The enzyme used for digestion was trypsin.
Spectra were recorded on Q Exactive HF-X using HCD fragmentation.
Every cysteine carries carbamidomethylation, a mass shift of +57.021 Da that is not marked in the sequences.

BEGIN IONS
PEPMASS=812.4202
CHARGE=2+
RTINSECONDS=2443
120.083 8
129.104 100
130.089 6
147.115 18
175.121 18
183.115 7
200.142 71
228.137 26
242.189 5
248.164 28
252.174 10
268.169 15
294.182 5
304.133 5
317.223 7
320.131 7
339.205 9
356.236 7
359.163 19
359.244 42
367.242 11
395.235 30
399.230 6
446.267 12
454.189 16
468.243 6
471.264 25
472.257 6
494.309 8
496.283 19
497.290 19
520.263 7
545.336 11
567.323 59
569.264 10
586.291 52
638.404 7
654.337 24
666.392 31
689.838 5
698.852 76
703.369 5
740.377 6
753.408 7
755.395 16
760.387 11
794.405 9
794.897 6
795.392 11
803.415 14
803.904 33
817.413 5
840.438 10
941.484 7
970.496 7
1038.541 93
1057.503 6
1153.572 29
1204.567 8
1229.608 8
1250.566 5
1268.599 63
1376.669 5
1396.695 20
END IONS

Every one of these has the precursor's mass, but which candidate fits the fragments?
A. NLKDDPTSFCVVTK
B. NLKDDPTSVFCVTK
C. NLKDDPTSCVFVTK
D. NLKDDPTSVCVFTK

NLKDDPTSVCVFTK, choice D. Matched b and y fragment ions: 16 for A, 18 for B, 16 for C and 20 for D.

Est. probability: 99%
Peaks accounted for: 147.115 y1 | 248.164 y2 | 395.235 y3 | 494.309 y4 | 654.337 y5 | 753.408 y6 | 840.438 y7 | 941.484 y8 | 1038.541 y9 | 1153.572 y10 | 1268.599 y11 | 1396.695 y12 | 698.852 y12 2+ | 755.395 y13 2+ | 228.137 b2 | 356.236 b3 | 471.264 b4 | 586.291 b5 | 970.496 b9 | 1229.608 b11 | 1376.669 b12 | 129.104 y1-H2O | 130.089 y1-NH3 | 339.205 b3-NH3 | 569.264 b5-NH3 | 200.142 a2 | 803.415 prec-H2O 2+ | 803.904 prec-NH3 2+ | 242.189 LK internal | 359.163 KDD internal | 120.083 F immonium